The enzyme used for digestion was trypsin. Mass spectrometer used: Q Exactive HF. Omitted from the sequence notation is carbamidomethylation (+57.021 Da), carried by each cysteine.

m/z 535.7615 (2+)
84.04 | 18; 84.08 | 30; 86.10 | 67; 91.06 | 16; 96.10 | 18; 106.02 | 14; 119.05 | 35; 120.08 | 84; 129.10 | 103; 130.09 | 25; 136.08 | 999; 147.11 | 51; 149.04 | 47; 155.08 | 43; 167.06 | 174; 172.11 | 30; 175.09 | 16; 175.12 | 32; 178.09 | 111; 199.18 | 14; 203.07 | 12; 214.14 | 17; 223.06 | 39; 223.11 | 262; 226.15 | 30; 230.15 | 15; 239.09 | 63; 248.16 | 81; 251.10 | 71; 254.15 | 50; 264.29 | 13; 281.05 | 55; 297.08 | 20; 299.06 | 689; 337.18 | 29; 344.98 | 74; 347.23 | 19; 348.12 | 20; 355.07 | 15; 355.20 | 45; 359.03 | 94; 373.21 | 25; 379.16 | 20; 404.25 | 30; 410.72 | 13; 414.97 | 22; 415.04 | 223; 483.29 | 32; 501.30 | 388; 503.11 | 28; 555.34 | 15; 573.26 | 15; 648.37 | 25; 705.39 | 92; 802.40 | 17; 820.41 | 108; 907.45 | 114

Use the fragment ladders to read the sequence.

The precursor ion (m/z 535.7615, charge 2+) has a neutral mass of 1069.508 Da.

Beginning at water plus a proton (19.018), read the y ions from the C-terminus:
y1 147.11: +128.09 = K
y2 248.16: +101.05 = T
y3 347.23: +99.07 = V
y4 404.25: +57.02 = G
y5 501.30: +97.05 = P
y6 648.37: +147.07 = F
y7 705.39: +57.02 = G
y8 820.41: +115.02 = D
y9 907.45: +87.04 = S
Subtract the last y ion from the whole peptide (MH+): 163.07 = Y

Match = YSDGFPGVTK, mass (calc.) = 1069.508 Da.

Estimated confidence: 99%
Fragment matches: 84.08 imm. K-NH3, 120.08 imm. F, 129.10 y1-H2O, 130.09 y1-NH3, 136.08 imm. Y, 147.11 y1, 155.08 internal PG, 203.07 internal SD, 223.11 a2, 230.15 y2-H2O, 248.16 y2, 251.10 b2, 254.15 internal PGV, 347.23 y3, 348.12 b3-H2O, 355.20 internal PGVT, 404.25 y4, 483.29 y5-H2O, 501.30 y5, 648.37 y6, 705.39 y7, 820.41 y8, 907.45 y9